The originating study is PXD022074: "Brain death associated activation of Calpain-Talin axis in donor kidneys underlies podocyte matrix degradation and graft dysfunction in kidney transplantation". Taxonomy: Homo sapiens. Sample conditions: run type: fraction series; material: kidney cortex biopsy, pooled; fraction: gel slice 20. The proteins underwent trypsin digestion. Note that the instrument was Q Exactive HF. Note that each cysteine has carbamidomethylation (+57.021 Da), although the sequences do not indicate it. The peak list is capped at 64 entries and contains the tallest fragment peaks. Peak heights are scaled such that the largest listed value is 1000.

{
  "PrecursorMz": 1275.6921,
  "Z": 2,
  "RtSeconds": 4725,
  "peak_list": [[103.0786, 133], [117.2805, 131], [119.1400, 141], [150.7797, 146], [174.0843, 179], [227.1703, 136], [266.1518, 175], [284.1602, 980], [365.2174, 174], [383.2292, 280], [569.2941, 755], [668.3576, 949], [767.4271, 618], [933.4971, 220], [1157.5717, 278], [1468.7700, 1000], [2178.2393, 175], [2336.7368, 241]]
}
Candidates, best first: {"[Acetyl]-LQVGEVVTTIPTIGFNVETVTYK": "40%"}
Fragment annotation: [(266.1518, "b2-H2O"), (284.1602, "b2"), (365.2174, "b3-H2O"), (383.2292, "b3"), (569.2941, "b5"), (668.3576, "b6"), (767.4271, "b7"), (933.4971, "y17-NH3²⁺"), (1157.5717, "y10"), (1468.7700, "y13")]